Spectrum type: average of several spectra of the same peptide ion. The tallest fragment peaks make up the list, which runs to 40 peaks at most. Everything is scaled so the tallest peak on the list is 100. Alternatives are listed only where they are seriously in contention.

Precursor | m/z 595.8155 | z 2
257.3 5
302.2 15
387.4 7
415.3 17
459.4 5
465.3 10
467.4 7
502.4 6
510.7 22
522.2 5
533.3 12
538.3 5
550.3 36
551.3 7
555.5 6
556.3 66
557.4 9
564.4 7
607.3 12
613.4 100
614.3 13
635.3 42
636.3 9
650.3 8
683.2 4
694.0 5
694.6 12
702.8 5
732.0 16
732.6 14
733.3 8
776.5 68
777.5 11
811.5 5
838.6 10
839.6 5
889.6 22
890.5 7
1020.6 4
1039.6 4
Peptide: GIMLYGPPGTGK
Confidence: secure
Intensity explained: 77%
Bond coverage: 6 of 11
Protein: 26S proteasome regulatory subunit 7 homolog (rpt1, O42931)
Interpreted peaks: b3+ = 302.2; a4+ = 387.4; b4+ = 415.3; y5+ = 459.4; y10++ = 510.7; y6-H2O+ = 538.3; a5+ = 550.3; y6+ = 556.3; y6+ isotope = 557.4; a6+ = 607.3; y7+ = 613.4; y7+ isotope = 614.3; b6+ = 635.3; b6+ isotope = 636.3; b7+ = 732.6; y8+ = 776.5; y8+ isotope = 777.5; b8-H2O+ = 811.5; y9+ = 889.6; y9+ isotope = 890.5; y10+ = 1020.6

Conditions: The sample derives from Schizosaccharomyces pombe. Fragment ions were generated by CID. Expect fragment mass errors of up to 0.5 m/z.